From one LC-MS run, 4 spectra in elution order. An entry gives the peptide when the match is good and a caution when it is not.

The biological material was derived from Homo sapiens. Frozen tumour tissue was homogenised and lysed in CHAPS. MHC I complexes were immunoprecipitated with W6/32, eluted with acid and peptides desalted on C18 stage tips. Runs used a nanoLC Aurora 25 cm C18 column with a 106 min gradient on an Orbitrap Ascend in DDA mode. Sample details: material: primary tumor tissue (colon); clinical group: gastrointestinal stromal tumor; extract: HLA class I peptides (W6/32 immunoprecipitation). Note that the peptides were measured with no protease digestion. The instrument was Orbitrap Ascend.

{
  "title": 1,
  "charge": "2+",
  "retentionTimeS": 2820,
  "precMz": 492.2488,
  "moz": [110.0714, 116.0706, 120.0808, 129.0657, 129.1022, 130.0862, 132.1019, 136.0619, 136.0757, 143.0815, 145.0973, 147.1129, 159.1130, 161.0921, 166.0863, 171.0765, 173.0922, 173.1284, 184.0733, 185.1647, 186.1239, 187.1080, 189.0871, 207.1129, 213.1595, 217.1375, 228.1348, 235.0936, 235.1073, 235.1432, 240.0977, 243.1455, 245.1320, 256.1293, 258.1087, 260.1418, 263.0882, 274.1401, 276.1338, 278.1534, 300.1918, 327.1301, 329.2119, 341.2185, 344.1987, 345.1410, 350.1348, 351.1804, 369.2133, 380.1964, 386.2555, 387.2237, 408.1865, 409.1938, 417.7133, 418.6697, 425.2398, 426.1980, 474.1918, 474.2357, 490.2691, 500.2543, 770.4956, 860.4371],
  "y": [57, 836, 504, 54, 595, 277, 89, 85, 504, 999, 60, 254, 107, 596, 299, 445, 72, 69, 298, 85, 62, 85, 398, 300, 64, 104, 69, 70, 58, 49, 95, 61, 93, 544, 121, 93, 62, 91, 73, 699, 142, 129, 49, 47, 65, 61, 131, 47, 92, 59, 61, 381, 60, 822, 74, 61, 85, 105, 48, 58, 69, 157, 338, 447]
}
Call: unassigned

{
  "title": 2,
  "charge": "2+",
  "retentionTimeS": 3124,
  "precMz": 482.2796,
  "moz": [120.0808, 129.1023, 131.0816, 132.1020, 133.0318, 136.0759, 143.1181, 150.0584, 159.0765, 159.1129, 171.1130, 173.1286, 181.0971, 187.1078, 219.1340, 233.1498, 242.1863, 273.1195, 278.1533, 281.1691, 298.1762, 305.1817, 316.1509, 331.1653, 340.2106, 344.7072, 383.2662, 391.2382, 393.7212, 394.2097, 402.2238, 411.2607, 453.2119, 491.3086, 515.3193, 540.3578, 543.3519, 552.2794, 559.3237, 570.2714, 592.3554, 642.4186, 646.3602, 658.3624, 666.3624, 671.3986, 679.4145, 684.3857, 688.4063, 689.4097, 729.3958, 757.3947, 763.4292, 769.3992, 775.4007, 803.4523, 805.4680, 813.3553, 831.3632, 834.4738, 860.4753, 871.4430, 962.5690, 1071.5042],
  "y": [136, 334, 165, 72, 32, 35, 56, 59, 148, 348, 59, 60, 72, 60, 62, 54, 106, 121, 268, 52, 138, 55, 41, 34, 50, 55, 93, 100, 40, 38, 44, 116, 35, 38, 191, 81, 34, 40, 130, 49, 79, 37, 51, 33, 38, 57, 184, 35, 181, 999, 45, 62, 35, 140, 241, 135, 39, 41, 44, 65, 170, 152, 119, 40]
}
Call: unknown

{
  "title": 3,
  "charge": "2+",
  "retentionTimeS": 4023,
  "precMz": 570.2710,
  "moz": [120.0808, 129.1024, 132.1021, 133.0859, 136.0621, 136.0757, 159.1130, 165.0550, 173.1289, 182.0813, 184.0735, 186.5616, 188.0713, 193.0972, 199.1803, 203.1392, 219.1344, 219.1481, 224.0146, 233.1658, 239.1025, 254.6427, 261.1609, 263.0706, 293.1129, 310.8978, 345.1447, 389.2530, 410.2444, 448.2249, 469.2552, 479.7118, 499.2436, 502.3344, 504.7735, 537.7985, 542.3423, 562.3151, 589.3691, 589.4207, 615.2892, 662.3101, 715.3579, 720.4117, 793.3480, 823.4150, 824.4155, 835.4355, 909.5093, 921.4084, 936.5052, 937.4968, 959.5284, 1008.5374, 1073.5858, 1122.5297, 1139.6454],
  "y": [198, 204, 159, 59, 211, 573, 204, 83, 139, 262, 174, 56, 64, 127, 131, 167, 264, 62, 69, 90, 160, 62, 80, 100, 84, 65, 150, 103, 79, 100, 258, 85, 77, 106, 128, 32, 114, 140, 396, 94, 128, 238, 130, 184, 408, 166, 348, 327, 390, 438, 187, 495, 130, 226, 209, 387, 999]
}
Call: RPNMYMQSL (highly likely, 90%)
Calculated monoisotopic mass: 1138.5263 Da; Error: +1.0 ppm; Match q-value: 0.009; Species: Homo sapiens
Peak annotations: 136.0757 is Imm-Y; 921.4084 is b7; 793.3480 is b6; 219.1344 is y2; 662.3101 is b5; 132.1021 is y1; 499.2436 is b4

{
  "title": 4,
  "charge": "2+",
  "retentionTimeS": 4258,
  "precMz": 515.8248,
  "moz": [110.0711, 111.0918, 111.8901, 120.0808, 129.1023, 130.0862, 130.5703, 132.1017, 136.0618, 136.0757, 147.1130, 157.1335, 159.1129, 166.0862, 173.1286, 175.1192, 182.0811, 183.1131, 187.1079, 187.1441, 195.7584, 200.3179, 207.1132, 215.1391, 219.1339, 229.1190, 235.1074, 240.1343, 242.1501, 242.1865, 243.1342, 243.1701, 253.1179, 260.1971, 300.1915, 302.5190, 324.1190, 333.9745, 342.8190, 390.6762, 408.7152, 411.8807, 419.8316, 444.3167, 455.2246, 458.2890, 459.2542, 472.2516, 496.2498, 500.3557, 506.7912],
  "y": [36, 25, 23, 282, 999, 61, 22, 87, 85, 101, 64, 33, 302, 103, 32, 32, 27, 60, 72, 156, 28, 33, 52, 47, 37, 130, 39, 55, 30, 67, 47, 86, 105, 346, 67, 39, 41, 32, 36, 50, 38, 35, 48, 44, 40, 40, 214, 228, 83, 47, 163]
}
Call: none found